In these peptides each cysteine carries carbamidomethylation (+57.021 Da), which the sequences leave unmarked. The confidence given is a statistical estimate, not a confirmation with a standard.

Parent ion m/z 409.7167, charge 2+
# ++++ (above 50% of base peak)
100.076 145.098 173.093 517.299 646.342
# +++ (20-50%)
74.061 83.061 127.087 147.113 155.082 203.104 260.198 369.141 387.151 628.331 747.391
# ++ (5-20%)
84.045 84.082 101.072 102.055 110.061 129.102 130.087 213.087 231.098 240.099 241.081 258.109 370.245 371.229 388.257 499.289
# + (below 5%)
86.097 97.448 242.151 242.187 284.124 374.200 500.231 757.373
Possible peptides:
1. ATEEQLK, probability 0.99
Modified residues: none
Formula: C34H59N9O14
Calculated monoisotopic mass: 817.4181 Da
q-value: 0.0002
Measured neutral mass: 817.419 Da
Residues the ladder does not order: none
Fragment annotation: a2 (145.098) | y5 (646.342) | y4 (517.299) | b2 (173.093) | imm. T (74.061) | y1 (147.113) | y2 (260.198) | y5-H2O (628.331) | b2-H2O (155.082) | int EEQ-H2O (369.141) | y6 (747.391) | int EEQ (387.151) | int TE-CO (203.104) | imm. E-H2O (84.045) | imm. Q (101.072) | int TE-H2O (213.087) | int EQ (258.109) | int TE (231.098) | y3 (388.257) | y3-NH3 (371.229) | y1-H2O (129.102) | imm. E (102.055) | y4-H2O (499.289) | y1-NH3 (130.087) | imm. K-NH3 (84.082) | y3-H2O (370.245) | int EQ-H2O (240.099) | imm. L/I (86.097) | b3-H2O (284.124) | y2-H2O (242.187) | y6(2+) (374.200) | int QL (242.151)

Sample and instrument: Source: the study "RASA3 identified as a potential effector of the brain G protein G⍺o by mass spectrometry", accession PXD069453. Sample: Mus musculus. Sample details: material: whole brain lysate immunoprecipitate; treatment: anti-Gαo IP, GTPγS; dose: 100 µM nucleotide; extract: gel plug in-gel tryptic digest. The protease here was trypsin. For these measurements the instrument was Q Exactive Plus.